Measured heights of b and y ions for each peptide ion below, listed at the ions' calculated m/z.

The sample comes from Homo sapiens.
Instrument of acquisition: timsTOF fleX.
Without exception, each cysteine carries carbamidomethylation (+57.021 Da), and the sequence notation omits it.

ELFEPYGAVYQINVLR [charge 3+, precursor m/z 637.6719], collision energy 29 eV
peak 288.203 / 28.4 y2
peak 387.271 / 12.4 y3
peak 453.264 / 64.2 y7^2
peak 501.314 / 100.0 y4
peak 614.398 / 27.4 y5
peak 616.298 / 24.9 b5
peak 696.885 / 41.8 y12^2
peak 742.457 / 41.3 y6
peak 836.383 / 26.9 b7
peak 905.520 / 29.9 y7
peak 907.420 / 45.3 b8
peak 1004.589 / 15.9 y8
peak 1006.488 / 35.3 b9
peak 1132.647 / 39.8 y10
peak 1295.711 / 25.9 y11
peak 1297.610 / 25.9 b11

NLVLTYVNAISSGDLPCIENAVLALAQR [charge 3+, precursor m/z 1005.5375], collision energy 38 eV
peak 303.178 / 36.4 y2
peak 327.203 / 53.8 b3
peak 374.215 / 28.8 y3
peak 440.287 / 51.6 b4
peak 487.299 / 78.8 y4
peak 541.334 / 54.3 b5
peak 558.336 / 100.0 y5
peak 671.420 / 39.1 y6
peak 704.398 / 27.2 b6
peak 727.893 / 83.2 y13^2
peak 770.488 / 39.1 y7
peak 784.435 / 89.1 y14^2
peak 803.466 / 26.1 b7
peak 841.525 / 18.5 y8
peak 870.459 / 43.5 y16^2
peak 913.975 / 50.5 y17^2
peak 917.509 / 6.0 b8
peak 955.568 / 30.4 y9
peak 957.491 / 44.0 y18^2
peak 988.546 / 6.5 b9
peak 1014.033 / 57.6 y19^2
peak 1049.552 / 37.0 y20^2
peak 1084.611 / 62.5 y10
peak 1101.630 / 35.3 b10
peak 1106.573 / 34.8 y21^2
peak 1156.107 / 35.9 y22^2
peak 1188.662 / 17.4 b11
peak 1197.695 / 53.3 y11
peak 1237.639 / 24.5 y23^2
peak 1275.694 / 34.8 b12
peak 1288.163 / 39.7 y24^2
peak 1344.705 / 31.0 y25^2
peak 1357.726 / 5.4 y12
peak 1447.743 / 22.3 b14
peak 1454.778 / 46.2 y13
peak 1560.827 / 21.2 b15

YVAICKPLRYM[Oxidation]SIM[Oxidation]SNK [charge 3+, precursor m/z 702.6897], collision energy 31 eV
peak 334.176 / 36.5 b3
peak 581.273 / 45.3 y9^2
peak 607.291 / 50.0 b5
peak 608.307 / 68.3 y5
peak 750.389 / 61.5 y12^2
peak 830.404 / 100.0 y13^2
peak 879.941 / 54.1 b14^2
peak 886.946 / 77.7 y14^2
peak 971.999 / 48.7 y16^2
peak 1101.624 / 83.8 b9

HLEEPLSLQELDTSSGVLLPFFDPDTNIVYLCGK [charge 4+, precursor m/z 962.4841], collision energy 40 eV
peak 364.165 / 11.2 y3
peak 460.248 / 22.9 b8^2
peak 477.249 / 30.8 y4
peak 509.235 / 37.1 b4
peak 524.277 / 50.4 b9^2
peak 588.798 / 53.3 b10^2
peak 591.795 / 36.7 y10^2
peak 640.312 / 100.0 y5
peak 640.321 / 44.6 y11^2
peak 645.340 / 40.4 b11^2
peak 702.854 / 36.3 b12^2
peak 719.372 / 24.2 b6
peak 739.381 / 36.3 y6
peak 753.378 / 24.2 b13^2
peak 771.369 / 43.8 y13^2
peak 806.404 / 56.7 b7
peak 852.465 / 28.3 y7
peak 893.429 / 68.3 y15^2
peak 918.455 / 23.8 b17^2
peak 919.488 / 5.0 b8
peak 949.971 / 37.9 y16^2
peak 966.508 / 24.6 y8
peak 974.997 / 36.3 b18^2
peak 1006.514 / 27.1 y17^2
peak 1031.539 / 25.4 b19^2
peak 1047.547 / 31.2 b9
peak 1067.555 / 15.0 y9
peak 1084.558 / 32.5 y19^2
peak 1128.074 / 24.6 y20^2
peak 1153.599 / 15.0 b21^2
peak 1171.590 / 14.2 y21^2
peak 1176.589 / 15.4 b10
peak 1222.114 / 28.8 y22^2
peak 1227.134 / 26.7 b22^2
peak 1279.628 / 21.7 y23^2
peak 1279.635 / 24.2 y11
peak 1289.674 / 21.7 b11
peak 1394.662 / 20.0 y12
peak 1404.701 / 23.3 b12
peak 1464.720 / 33.7 y26^2

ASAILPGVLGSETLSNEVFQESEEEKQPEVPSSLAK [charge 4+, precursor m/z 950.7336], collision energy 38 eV
peak 343.198 / 66.9 b4
peak 456.282 / 67.9 b5
peak 464.261 / 83.9 y9^2
peak 553.334 / 41.1 b6
peak 602.351 / 22.3 y6
peak 610.356 / 69.6 b7
peak 701.419 / 34.8 y7
peak 709.424 / 51.8 b8
peak 721.380 / 45.5 y13^2
peak 822.508 / 35.7 b9
peak 829.418 / 100.0 y15^2
peak 830.462 / 39.3 y8
peak 879.530 / 35.7 b10
peak 893.939 / 51.8 y16^2
peak 927.515 / 66.1 y9
peak 957.968 / 73.2 y17^2
peak 1031.502 / 66.9 y18^2
peak 1081.037 / 72.3 y19^2
peak 1095.604 / 60.7 b12
peak 1145.558 / 24.1 y20^2
peak 1196.652 / 35.7 b13
peak 1202.579 / 48.2 y21^2
peak 1246.095 / 84.8 y22^2
peak 1302.637 / 100.0 y23^2
peak 1309.736 / 35.7 b14
peak 1417.682 / 50.0 y25^2
peak 1489.709 / 23.2 y27^2

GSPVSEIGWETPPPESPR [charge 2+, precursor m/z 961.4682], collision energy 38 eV
peak 557.257 / 93.6 b6
peak 779.405 / 63.8 y7
peak 880.452 / 76.6 y8
peak 913.441 / 100.0 b9
peak 1143.532 / 89.4 b11
peak 1252.596 / 42.6 y11